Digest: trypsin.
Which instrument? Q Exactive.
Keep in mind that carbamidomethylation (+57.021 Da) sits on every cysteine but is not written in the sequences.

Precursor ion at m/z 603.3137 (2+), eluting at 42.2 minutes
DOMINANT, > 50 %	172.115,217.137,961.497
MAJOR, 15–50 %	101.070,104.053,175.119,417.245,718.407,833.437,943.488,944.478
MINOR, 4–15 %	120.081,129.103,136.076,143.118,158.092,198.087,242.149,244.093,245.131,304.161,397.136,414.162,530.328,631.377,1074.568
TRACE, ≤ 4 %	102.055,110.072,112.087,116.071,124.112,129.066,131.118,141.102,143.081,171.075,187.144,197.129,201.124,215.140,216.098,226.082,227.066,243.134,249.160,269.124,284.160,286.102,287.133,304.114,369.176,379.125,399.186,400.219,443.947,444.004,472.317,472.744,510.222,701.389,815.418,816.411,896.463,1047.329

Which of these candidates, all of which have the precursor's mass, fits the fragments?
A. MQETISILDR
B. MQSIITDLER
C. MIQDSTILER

Candidate C: MIQDSTILER. Per candidate, the matched b and y ions number 2 for A, 4 for B and 10 for C.

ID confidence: very high, 99%
Identified fragments:
175.119,y1+
304.161,y2+
417.245,y3+
530.328,y4+
631.377,y5+
718.407,y6+
833.437,y7+
961.497,y8+
1074.568,y9+
245.131,b2+
158.092,y1-NH3+
287.133,y2-NH3+
400.219,y3-NH3+
701.389,y6-NH3+
815.418,y7-H2O+
816.411,y7-NH3+
943.488,y8-H2O+
217.137,a2+
187.144,internal-TI-CO
197.129,internal-TI-H2O
215.140,internal-TI
216.098,internal-QD-CO
242.149,internal-IQ
243.134,internal-LE
244.093,internal-QD
286.102,internal-DST-H2O
304.114,internal-DST
101.070,imm. Q
102.055,imm. E
104.053,imm. M
112.087,imm. R-NH3